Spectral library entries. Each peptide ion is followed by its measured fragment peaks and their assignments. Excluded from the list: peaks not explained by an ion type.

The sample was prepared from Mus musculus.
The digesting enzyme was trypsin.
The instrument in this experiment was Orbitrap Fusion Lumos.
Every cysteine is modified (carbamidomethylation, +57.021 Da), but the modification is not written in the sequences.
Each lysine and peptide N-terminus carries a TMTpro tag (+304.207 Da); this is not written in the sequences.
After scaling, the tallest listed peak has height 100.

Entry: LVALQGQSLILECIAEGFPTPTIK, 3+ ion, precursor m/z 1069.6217
101.0714 5 Q immonium
120.0814 6 F immonium
171.1136 13 int. VA
181.0978 9 int. PT-H2O
186.0882 4 int. QG
199.1088 15 int. PT
199.1812 5 int. LI-CO
227.1765 6 int. LI
242.1511 4 int. LQ
243.1342 6 int. LE
246.1285 12 int. CI-CO
274.1237 6 int. CI
290.0821 6 int. EC
305.2164 7 tag ion
345.1610 5 int. CIA
381.7579 17 y4++
385.1534 5 int. LEC-H2O
390.3056 4 a1
403.1653 12 int. LEC
418.3008 19 b1
451.3225 59 y1
517.3695 31 b2
564.4071 29 y2
588.4068 60 b3
665.4534 14 y3
701.4918 64 b4
744.4987 6 y4-H2O
762.5079 100 y4
829.5510 59 b5
863.5562 11 y5
886.5723 21 b6
942.5989 7 y6-H2O
960.6100 74 y6
1014.6337 24 b7
1083.6533 21 b8-H2O
1101.6644 21 b8
1107.6809 7 y7
1164.7018 8 y8
1196.7393 17 b9-H2O
1214.7505 22 b9
1327.8345 19 b10
1440.9222 5 b11
Confidence: confident

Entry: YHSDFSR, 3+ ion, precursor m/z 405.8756
110.0717 100 H immonium
112.0872 3 R-NH3 immonium
120.0811 11 F immonium
136.0762 10 Y immonium
158.0933 6 y1-NH3
175.1197 13 y1
203.0663 1 int. SD
207.1139 1 int. FS-CO
225.0989 1 int. HS
235.1084 3 int. FS
245.1252 6 y2-NH3
262.1526 3 y2
303.1720 2 b2++
305.2155 14 tag ion
350.1349 2 int. SDF
365.6677 4 y6-H2O++
374.6754 3 y6++
391.2104 2 y3-H2O
392.1947 3 y3-NH3
395.1972 1 b4-H2O++
399.8727 1 precursor-H2O+++
404.2067 2 b4++
409.2215 20 y3
440.2849 19 a1
468.2799 33 b1
507.2241 1 y4-NH3
524.2495 8 y4
593.2689 3 y5-H2O
611.2817 22 y5
730.3300 4 y6-H2O
731.3212 1 y6-NH3
748.3402 7 y6
Confidence: confident

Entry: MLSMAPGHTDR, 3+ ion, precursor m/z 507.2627
104.0537 41 M immonium
110.0718 100 H immonium
175.1198 43 y1
195.0895 10 int. GH
305.2176 18 tag ion
341.6682 15 y6++
436.2578 33 b1
549.3439 35 b2
585.2728 27 y5
608.3717 14 a3
618.3652 36 b3-H2O
636.3771 62 b3
682.3357 53 y6
Confidence: confident

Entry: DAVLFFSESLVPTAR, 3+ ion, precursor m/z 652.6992
102.0555 7 E immonium
120.0813 100 F immonium
175.1195 9 y1
199.1080 6 int. PT
235.1075 4 int. FS
420.2429 9 b1
427.2333 7 y4-NH3
444.2578 27 y4
491.2808 26 b2
543.3267 13 y5
562.3576 8 a3
590.3494 49 b3
656.4128 10 y6
703.4331 56 b4
743.4488 16 y7
850.5036 17 b5
959.5183 12 y9
Confidence: confident

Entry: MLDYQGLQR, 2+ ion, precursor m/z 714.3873
101.0717 10 Q immonium
112.0878 9 R-NH3 immonium
136.0765 26 Y immonium
158.0936 6 y1-NH3
175.1195 42 y1
176.1207 4 y1 isotope
286.1543 12 y2-NH3
299.1744 5 int. QGL
303.1800 8 y2
305.2159 27 tag ion
349.1533 7 int. YQG
408.2592 5 a1
436.2560 15 b1
473.2883 7 y4
601.3502 6 y5
664.3685 35 b3
747.3871 9 y6-NH3
764.4094 100 y6
827.4316 8 b4
879.4392 6 y7
992.5259 10 y8
1012.5174 12 b6
Confidence: confident

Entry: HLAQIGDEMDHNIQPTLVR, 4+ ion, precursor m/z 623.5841
101.0714 19 Q immonium
102.0553 4 E immonium
110.0717 56 H immonium
173.0565 3 int. GD
175.1197 21 y1
200.1039 7 int. AQ
221.6414 29 b1++
252.1095 5 int. HN
253.0928 4 int. DH
274.1877 4 y2
278.1837 27 b2++
294.1833 4 int. PTL-H2O
302.0999 6 int. GDE
305.2163 9 tag ion
312.1919 4 int. PTL
313.7024 20 b3++
367.1386 4 int. DHN
377.7318 20 b4++
387.2742 3 y3
414.2800 20 a1
442.2754 100 b1
488.3201 4 y4
520.2988 4 b7++
527.3682 4 a2
539.3132 4 y9++
555.3600 17 b2
567.3673 3 y5-H2O
568.3511 6 y5-NH3
584.8183 4 b8++
585.3754 51 y5
626.3970 31 b3
695.4250 5 y6-H2O
696.4111 10 y6-NH3
707.8546 3 b10++
713.4350 22 y6
754.4511 9 b4
812.8927 4 y14++
813.3969 5 y14++ isotope
826.5184 21 y7
940.5610 26 y8
1077.6211 10 y9
1192.6531 5 y10
Confidence: confident